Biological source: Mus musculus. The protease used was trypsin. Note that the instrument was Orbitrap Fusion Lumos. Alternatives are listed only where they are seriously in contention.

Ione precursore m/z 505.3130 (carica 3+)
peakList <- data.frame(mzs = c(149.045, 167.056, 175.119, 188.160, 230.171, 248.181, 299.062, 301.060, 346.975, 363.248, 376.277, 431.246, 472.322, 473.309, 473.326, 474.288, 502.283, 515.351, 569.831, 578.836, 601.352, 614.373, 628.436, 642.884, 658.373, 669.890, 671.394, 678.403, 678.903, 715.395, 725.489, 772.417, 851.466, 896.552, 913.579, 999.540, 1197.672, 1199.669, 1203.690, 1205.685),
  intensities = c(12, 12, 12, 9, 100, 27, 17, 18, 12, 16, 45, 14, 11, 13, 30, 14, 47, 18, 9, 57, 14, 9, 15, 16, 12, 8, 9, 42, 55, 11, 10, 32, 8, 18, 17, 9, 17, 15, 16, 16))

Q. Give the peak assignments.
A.
| m/z | ion |
|---|---|
| 376.277 | y1 |
| 913.579 | y7 |
| 614.373 | y11^2 |
| 431.246 | b3 |
| 502.283 | b4 |
| 601.352 | b5 |
| 658.373 | b6 |
| 715.395 | b7 |
| 772.417 | b8 |
| 569.831 | b11^2 |
| 515.351 | y2-NH3 |
| 628.436 | y3-NH3 |
| 725.489 | y4-NH3 |
| 363.248 | y4-NH3^2 |
| 896.552 | y7-NH3 |
| 851.466 | b9-H2O |
| 474.288 | a4 |
| 230.171 | intact tag |

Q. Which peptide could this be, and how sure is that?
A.
1. (tmt)-GGSAVGGGPLRK(tmt) - 0.99

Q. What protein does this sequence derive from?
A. Synaptotagmin-3 (Syt3, O35681), residues 88 to 99.

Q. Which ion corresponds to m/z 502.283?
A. m/z 502.283 is identified as b4, representing the first 4 residues (GGSA), charge 1+.

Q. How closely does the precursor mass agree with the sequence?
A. The theoretical m/z is 505.3120, which gives an error of +2.0 ppm.

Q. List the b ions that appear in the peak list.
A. b3, b4, b5, b6, b7, b8 and b11.